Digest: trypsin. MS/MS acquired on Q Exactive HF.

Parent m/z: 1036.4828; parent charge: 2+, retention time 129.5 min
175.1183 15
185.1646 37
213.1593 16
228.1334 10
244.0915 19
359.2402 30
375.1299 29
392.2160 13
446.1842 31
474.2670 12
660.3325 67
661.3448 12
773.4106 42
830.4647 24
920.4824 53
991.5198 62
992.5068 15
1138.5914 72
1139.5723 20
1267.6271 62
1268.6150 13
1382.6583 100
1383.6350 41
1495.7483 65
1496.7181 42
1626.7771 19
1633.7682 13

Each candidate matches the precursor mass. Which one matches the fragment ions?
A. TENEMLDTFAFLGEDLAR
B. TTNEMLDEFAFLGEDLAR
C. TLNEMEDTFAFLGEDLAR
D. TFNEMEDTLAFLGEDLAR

B
Looking at matched b and y ions, we get 8 for A, 13 for B, 8 for C and 7 for D.

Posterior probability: 99%
Peak identities: 1382.66 is y12 | 1138.59 is y10 | 660.33 is y6 | 1495.75 is y13 | 991.52 is y9 | 1267.63 is y11 | 920.48 is y8 | 773.41 is y7 | 446.18 is b4 | 359.24 is y3 | 375.13 is int NEM | 244.09 is int NE | 1626.78 is y14 | 175.12 is y1 | 474.27 is y4